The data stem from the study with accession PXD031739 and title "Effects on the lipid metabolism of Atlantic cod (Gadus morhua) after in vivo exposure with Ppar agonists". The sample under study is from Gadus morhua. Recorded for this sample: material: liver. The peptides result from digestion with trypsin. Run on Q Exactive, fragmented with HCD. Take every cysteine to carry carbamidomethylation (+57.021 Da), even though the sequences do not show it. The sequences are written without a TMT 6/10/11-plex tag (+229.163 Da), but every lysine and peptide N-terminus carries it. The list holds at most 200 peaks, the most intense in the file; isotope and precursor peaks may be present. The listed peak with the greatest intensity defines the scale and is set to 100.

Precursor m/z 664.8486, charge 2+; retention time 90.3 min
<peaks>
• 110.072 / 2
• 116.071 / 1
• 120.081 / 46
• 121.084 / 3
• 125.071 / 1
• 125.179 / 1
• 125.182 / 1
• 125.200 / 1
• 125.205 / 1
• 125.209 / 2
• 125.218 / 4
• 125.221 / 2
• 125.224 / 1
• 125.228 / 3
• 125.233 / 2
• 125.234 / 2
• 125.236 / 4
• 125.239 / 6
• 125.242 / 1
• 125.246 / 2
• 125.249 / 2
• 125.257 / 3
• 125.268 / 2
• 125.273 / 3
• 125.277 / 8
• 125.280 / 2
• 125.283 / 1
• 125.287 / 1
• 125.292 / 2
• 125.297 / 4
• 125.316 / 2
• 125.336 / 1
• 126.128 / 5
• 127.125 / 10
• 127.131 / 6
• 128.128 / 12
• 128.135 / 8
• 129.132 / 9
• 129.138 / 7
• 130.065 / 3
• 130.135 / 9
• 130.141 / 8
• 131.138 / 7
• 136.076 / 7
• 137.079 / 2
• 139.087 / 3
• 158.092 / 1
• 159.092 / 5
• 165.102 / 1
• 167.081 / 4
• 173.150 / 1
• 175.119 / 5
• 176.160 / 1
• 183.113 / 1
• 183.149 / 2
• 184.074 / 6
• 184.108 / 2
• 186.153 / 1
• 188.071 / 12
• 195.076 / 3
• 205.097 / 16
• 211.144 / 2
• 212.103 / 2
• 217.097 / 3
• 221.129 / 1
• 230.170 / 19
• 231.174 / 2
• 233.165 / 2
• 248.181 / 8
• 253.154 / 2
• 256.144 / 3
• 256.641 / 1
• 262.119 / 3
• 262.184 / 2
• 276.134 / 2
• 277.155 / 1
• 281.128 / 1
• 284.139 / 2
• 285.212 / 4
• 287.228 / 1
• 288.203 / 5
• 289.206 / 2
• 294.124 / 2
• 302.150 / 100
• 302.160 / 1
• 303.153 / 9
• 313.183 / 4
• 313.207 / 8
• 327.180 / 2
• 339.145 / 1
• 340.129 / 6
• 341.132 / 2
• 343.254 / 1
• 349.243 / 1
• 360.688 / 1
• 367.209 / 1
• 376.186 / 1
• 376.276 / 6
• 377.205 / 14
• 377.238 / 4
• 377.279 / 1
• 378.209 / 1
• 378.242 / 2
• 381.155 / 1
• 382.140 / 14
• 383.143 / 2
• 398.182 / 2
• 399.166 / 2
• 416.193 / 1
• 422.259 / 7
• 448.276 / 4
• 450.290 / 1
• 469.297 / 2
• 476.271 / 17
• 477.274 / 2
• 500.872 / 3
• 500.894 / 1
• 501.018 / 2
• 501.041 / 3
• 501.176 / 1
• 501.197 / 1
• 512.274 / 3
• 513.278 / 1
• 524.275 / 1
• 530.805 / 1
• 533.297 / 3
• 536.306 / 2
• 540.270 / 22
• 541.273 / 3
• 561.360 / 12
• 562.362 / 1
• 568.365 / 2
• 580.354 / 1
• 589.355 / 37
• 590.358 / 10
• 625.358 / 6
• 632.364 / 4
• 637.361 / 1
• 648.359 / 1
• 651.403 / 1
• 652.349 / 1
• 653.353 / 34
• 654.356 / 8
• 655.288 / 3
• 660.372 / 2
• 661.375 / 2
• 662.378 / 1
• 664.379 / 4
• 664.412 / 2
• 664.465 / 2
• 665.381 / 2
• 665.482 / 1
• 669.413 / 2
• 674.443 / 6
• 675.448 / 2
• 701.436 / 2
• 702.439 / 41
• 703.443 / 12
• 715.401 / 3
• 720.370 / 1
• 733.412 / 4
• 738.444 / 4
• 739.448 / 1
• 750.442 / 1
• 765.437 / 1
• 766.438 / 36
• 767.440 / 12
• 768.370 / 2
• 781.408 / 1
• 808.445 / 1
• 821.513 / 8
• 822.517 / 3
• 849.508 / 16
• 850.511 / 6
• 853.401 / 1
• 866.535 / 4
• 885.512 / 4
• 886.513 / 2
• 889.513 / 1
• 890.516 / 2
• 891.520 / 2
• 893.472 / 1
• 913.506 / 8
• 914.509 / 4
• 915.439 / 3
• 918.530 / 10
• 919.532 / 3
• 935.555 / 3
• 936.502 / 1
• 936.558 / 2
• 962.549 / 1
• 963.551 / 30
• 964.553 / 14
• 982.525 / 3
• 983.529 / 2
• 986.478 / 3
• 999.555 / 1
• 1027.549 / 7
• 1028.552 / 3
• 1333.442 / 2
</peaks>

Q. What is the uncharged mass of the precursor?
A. First m/z − 1.00728, then × 2: 1327.683 Da.

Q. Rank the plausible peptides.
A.
1) M[+15.9949]YLLFNPW [99%]

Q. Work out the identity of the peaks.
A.
mz,ion
120.081,Imm-F
121.084,Imm-F iso1
126.128,tag reporter
127.125,tag reporter
127.131,tag reporter
128.128,tag reporter
128.135,tag reporter
129.132,tag reporter
129.138,tag reporter
130.135,tag reporter
130.141,tag reporter
131.138,tag reporter
136.076,Imm-Y
137.079,Imm-Y iso1
159.092,Imm-W
184.108,int(NP-CO)
205.097,y1+
212.103,int(NP)
230.170,cleaved tag
231.174,cleaved tag iso1
262.119,int(FN)
277.155,int(YL)
284.139,y2-H2O+
302.150,y2+
303.153,y2+ iso1
377.205,b1+
378.209,b1+ iso1
398.182,y3-H2O+
399.166,y3-NH3+
416.193,y3+
476.271,b2-CH4SO+
477.274,b2-CH4SO+ iso1
512.274,a2+
513.278,a2+ iso1
540.270,b2+
541.273,b2+ iso1
589.355,b3-CH4SO+
590.358,b3-CH4SO+ iso1
625.358,a3+
653.353,b3+
654.356,b3+ iso1
702.439,b4-CH4SO+
703.443,b4-CH4SO+ iso1
738.444,a4+
739.448,a4+ iso1
766.438,b4+
767.440,b4+ iso1
849.508,b5-CH4SO+
850.511,b5-CH4SO+ iso1
885.512,a5+
886.513,a5+ iso1
913.506,b5+
914.509,b5+ iso1
963.551,b6-CH4SO+
964.553,b6-CH4SO+ iso1
999.555,a6+
1027.549,b6+
1028.552,b6+ iso1

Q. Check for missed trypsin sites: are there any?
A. No missed sites.